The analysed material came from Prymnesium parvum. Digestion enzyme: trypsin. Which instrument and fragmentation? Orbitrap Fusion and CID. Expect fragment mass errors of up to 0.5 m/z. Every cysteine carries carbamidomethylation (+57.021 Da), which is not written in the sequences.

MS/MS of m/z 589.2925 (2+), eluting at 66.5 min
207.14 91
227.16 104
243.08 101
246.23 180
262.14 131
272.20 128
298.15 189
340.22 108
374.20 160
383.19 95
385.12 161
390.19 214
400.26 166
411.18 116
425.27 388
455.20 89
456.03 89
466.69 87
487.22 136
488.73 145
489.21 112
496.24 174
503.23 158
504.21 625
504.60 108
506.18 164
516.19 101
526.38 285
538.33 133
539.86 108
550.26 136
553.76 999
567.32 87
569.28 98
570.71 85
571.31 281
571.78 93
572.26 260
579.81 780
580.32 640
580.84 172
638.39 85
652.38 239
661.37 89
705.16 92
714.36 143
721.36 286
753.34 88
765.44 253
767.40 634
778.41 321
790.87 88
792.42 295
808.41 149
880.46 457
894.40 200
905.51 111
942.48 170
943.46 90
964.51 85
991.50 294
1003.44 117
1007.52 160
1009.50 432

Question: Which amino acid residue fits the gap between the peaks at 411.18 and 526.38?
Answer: The spacing of 115.20 matches aspartate (D), whose residue mass is 115.03.

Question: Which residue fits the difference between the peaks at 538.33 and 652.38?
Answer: Gap of 114.05 observed, consistent with residue mass 114.04 for asparagine (N).

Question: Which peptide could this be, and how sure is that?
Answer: APELDNLYSR (99%)

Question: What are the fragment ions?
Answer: y9^2 at 553.76; precursor-H2O^2 at 579.81; y6 at 767.40; y7 at 880.46; y8 at 1009.50; y3 at 425.27; y8-H2O at 991.50; b5 at 526.38; y5 at 652.38; b3 at 298.15; y4 at 538.33; y2 at 262.14; b9 at 1003.44; b4 at 411.18; a4 at 383.19; b7 at 753.34

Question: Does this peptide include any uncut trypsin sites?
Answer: Missed cleavages: none.

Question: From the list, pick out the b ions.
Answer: b3, b4, b5, b7 and b9.

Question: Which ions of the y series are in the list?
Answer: y2, y3, y4, y5, y6, y7, y8 and y9.